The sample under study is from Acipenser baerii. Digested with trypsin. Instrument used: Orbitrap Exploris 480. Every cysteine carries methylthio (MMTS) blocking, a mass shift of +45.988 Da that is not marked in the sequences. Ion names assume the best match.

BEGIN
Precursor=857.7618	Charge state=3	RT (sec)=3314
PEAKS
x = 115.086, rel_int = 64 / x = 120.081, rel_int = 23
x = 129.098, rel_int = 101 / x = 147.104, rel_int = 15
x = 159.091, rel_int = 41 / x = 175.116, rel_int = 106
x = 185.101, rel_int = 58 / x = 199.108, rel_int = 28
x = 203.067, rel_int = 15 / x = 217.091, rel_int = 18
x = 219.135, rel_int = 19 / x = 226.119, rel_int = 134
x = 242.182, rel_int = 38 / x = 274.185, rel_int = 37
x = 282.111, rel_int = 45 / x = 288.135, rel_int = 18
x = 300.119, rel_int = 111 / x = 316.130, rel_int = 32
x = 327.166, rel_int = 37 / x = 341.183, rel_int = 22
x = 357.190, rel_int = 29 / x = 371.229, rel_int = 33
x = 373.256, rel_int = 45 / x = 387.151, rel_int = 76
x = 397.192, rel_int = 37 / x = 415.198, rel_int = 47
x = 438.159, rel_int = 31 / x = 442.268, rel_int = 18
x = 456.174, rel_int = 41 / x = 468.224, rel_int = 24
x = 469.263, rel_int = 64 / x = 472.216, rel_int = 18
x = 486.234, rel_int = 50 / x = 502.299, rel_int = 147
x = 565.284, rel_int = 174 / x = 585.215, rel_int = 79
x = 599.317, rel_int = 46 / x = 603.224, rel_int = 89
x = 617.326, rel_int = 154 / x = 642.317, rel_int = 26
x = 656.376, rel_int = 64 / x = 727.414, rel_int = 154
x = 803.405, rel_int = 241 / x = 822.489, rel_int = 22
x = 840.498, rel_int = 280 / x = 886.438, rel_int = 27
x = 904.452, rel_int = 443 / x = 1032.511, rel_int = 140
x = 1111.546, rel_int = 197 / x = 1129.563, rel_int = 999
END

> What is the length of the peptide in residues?
It has 22 residues.

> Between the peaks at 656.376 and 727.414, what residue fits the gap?
Gap: 71.038 | Match: alanine (A) | Residue mass: 71.037

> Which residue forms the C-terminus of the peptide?
Arginine [R].

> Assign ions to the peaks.
y2 +VR = 274.19, y3 +V = 373.26, y4 +E = 502.30, y5 +D = 617.33, y6 +W = 803.41, y7 +T = 904.45, y8 +Q = 1032.51, y9 +P = 1129.56, y9++ = 565.28, b3 +LKE = 371.23, b5 +WV = 656.38, b6 +A = 727.41, b7 +I = 840.50, y5-H2O = 599.32, y7-H2O = 886.44, y9-H2O = 1111.55, b7-H2O = 822.49, int. SD = 203.07, int. PQ = 226.12, int. PSD-H2O = 282.11, int. TW = 288.14, int. PSD = 300.12, int. EW = 316.13, int. PQT = 327.17, int. WVA = 357.19, int. PSDS = 387.15, int. EWV = 415.20, int. EWVA = 486.23, int. PSDSSE = 603.22, imm. W = 159.09

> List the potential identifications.
LKEWVAIPSDSSEPQTWDEVVR (99%)

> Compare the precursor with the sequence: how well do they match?
The theoretical m/z is 857.7624, which gives an error of -0.7 ppm.

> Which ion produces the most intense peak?
Assignment for m/z 1129.563: y9, i.e. the last 9 residues (PQTWDEVVR), charge 1+.